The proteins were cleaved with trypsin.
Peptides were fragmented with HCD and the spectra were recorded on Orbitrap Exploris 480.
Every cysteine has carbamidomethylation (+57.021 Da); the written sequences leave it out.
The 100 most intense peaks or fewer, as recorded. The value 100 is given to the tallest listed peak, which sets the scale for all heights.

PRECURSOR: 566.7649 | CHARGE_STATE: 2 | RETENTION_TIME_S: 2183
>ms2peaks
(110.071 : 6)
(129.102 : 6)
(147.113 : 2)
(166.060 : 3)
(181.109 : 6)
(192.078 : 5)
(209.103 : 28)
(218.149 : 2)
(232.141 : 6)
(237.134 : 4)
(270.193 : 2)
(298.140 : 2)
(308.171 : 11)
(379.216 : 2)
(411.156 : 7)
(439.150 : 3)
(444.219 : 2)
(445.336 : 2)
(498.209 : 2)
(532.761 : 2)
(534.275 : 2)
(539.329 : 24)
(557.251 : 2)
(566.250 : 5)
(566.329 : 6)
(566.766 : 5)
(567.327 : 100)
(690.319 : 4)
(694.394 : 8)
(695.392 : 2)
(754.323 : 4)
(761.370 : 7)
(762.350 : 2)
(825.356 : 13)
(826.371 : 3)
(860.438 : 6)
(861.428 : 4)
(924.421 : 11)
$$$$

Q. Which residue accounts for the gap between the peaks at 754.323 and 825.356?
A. It works out to 71.033, which fits alanine (A) (residue mass 71.037).

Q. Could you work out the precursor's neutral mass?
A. (m/z − 1.00728) × 2 = 1131.515 Da.

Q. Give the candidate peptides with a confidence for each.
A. AHVAYM(ox)PDGR [99%]

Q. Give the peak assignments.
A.
110.071 imm. H
181.109 a2
209.103 b2
232.141 y2
237.134 HV internal
308.171 b3
379.216 b4
444.219 y4
566.766 precursor++
690.319 y6-CH4SO
754.323 y6
825.356 y7
924.421 y8